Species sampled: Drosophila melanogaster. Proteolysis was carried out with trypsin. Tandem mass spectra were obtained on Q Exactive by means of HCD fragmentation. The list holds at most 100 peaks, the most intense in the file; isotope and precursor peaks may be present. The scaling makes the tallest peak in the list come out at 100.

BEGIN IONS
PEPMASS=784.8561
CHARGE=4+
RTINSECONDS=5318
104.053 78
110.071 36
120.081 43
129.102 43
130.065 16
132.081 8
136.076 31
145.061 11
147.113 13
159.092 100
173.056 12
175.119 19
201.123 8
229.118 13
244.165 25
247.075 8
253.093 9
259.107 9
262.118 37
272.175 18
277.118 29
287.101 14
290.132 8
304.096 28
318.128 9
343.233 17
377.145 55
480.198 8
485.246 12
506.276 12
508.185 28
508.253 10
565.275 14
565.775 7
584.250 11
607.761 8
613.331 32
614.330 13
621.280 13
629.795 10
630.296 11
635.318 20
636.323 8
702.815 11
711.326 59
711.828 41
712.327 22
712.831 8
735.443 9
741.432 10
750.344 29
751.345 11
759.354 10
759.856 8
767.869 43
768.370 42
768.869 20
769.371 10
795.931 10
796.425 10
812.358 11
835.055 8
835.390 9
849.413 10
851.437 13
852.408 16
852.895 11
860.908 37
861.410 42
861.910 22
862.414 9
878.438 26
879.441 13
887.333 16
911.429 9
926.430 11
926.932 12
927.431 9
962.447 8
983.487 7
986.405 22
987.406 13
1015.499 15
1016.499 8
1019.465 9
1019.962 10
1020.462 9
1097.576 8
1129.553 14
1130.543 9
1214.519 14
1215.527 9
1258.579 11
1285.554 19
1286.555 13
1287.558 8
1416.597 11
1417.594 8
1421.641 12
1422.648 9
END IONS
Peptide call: DGMVTMHDVLDAMWLYENHKDESMLR
Reliability: 99%
Explained intensity: 66% | Bond coverage: 18 of 25 | Precursor neutral mass: 3135.395 Da | Order not shown by the fragments: D1-G2, V4-D8, S23-L25
Interpreted peaks: M immonium 104.053; H immonium 110.071; Y immonium 136.076; a2 145.061; W immonium 159.092; b2 173.056; y1 175.119; internal VT 201.123; internal LD 229.118; internal HD 253.093; internal MW-CO 290.132; b3 304.096; internal MW 318.128; y4 506.276; y8++ 508.253; y9++ 565.275; y9++ 13C 565.775; b11++ 607.761; y10-NH3++ 621.280; y10++ 629.795; y10++ 13C 630.296; y5 635.318; y5 13C 636.323; y11-NH3++ 702.815; y11++ 711.326; y11++ 13C 711.828; y11++ 13C2 712.327; y11++ 13C3 712.831; y6 750.344; y6 13C 751.345; y12-NH3++ 759.354; y12-NH3++ 13C 759.856; y12++ 767.869; y12++ 13C 768.370; y12++ 13C2 768.869; y12++ 13C3 769.371; y13++ 860.908; y13++ 13C 861.410; y13++ 13C2 861.910; y13++ 13C3 862.414; y7 878.438; y7 13C 879.441; b8 887.333; y14++ 926.430; y14++ 13C 926.932; y14++ 13C2 927.431; b9 986.405; b9 13C 987.406; y8 1015.499; y8 13C 1016.499; y16++ 1019.465; y16++ 13C 1019.962; y16++ 13C2 1020.462; b11 1214.519; b11 13C 1215.527; y10 1258.579; b12 1285.554; b12 13C 1286.555; b12 13C2 1287.558; b13 1416.597; b13 13C 1417.594; y11 1421.641; y11 13C 1422.648